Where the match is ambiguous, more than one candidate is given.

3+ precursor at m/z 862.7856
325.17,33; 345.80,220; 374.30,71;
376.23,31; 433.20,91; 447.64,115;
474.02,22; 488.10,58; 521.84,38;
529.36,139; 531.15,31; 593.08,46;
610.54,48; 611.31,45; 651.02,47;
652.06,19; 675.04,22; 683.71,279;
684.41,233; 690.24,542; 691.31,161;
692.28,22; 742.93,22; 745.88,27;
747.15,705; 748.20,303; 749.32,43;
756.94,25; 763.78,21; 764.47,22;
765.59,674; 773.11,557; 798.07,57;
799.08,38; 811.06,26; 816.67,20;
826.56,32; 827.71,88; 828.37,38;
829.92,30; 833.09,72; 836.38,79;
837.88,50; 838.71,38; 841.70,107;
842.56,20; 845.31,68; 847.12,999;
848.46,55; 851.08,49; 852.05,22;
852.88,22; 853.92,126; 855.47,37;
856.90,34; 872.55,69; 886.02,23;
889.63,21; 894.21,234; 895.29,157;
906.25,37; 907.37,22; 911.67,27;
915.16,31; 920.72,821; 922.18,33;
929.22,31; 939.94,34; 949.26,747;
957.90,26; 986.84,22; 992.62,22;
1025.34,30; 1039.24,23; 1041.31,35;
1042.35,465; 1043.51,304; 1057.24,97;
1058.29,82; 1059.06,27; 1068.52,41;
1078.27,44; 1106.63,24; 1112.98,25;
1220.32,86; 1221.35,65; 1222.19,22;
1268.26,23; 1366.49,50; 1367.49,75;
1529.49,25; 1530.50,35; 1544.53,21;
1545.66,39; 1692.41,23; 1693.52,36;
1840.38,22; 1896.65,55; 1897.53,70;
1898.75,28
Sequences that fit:
1) [TMT6plex]-QLGSAGEGLPQVYYFGPC[Carbamidomethyl]GK[TMT6plex] (confidence 0.99)
Modified residues: a TMT 6/10/11-plex tag on the N-terminus, carbamidomethylation on C18 and a TMT 6/10/11-plex tag on K20; Monoisotopic mass: 2585.3354 Da; Precursor mass error: -0.2 ppm; Matched intensity: 74%; Species: Mus musculus; Stretches of unproven order: Q1-G6, E7-G8, P10-V12
Matched peaks: 345.80 = y4^2+, 376.23 = y1, 433.20 = y2, 447.64 = y6^2+, 529.36 = y7^2+, 593.08 = y3, 683.71 = b12^2+, 690.24 = y4, 691.31 = y4 13C, 747.15 = y5, 748.20 = y5 13C, 765.59 = b13^2+, 773.11 = y11^2+, 847.12 = b14^2+, 894.21 = y6, 895.29 = y6 13C, 920.72 = b15^2+, 922.18 = y14^2+, 929.22 = b8, 949.26 = b16^2+, 1025.34 = b9-17, 1042.35 = b9, 1043.51 = b9 13C, 1057.24 = y7, 1220.32 = y8, 1221.35 = y8 13C, 1366.49 = b12, 1529.49 = b13, 1544.53 = y11, 1896.65 = b16, 1897.53 = b16 13C

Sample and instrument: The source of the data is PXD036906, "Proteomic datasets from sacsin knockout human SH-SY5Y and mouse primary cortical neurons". Source species: Mus musculus. Digestion of the proteins employed trypsin. Fragmentation | CID. Fragments were measured at unit resolution, so match them within 0.5 m/z.